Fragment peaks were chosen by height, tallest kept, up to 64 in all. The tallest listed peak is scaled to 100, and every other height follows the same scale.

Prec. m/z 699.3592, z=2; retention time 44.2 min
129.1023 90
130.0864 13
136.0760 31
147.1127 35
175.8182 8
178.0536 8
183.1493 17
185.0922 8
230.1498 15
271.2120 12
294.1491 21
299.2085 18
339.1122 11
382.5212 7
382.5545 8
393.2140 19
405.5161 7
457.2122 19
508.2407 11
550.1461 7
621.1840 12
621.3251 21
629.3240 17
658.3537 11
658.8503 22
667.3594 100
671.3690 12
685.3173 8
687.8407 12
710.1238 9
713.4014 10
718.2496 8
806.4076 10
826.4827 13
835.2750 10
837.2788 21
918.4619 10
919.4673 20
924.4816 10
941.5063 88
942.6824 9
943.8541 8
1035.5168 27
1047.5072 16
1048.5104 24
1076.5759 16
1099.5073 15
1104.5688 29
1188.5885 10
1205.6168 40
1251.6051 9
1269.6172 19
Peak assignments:
147.1127	y1 +K
294.1491	y2 +M(+15.99)
457.2122	y3 +Y
685.3173	y5 +LD
1099.5073	y9
1269.6172	y11 +GI
299.2085	b3 +KGI
713.4014	b7
826.4827	b8 +L
941.5063	b9 +D
1104.5688	b10 +Y
1251.6051	b11 +M(+15.99)
129.1023	y1-H2O
130.0864	y1-NH3
230.1498	y2-CH4SO
393.2140	y3-CH4SO
508.2407	y4-CH4SO
621.3251	y5-CH4SO
806.4076	y7-CH4SO
1035.5168	y9-CH4SO
1205.6168	y11-CH4SO
924.4816	b9-NH3
271.2120	a3
1076.5759	a10
667.3594	p-CH4SO++
136.0760	Y immonium
Sequence: KGITQNALDYM(+15.99)K
How sure: high, 99%
Other possibilities: n/a
Molecular formula: C60H100N16O20S
Calculated monoisotopic mass: 1396.7021 Da
Precursor mass error: +1.3 ppm
Peptide ends: one end was not made by the enzyme
Residues whose order the peaks leave open: G2-I3, T4-A7

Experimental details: The enzyme used for digestion was trypsin. Spectra from Orbitrap Exploris 480, fragmentation method HCD.